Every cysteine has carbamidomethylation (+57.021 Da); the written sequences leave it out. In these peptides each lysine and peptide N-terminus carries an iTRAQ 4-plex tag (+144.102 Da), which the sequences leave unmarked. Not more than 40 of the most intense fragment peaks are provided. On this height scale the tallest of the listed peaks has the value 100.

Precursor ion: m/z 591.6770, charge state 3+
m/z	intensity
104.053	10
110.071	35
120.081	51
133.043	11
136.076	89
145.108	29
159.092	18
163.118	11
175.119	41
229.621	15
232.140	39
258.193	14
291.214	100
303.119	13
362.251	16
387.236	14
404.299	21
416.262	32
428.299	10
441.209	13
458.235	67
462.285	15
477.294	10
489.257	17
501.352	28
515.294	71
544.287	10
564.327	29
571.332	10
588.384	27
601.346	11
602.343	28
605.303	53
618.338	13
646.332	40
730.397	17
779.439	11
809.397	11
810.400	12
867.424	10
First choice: KLSVDYYNTLLR [70%] or IESKGNPGNPSIK [10%]
Neutral mass: 1772.009 Da
Peaks accounted for (first sequence): 136.076 is immonium Y, 175.119 is y1, 416.262 is b5²⁺, 145.108 is tag ion, 779.439 is y6

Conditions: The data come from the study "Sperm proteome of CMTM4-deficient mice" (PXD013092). Species sampled: Mus musculus. Sample details: material: sperm; itraq mix: Cmtm4 knockout and wild type. The enzyme used for digestion was trypsin. These spectra were measured on Q Exactive.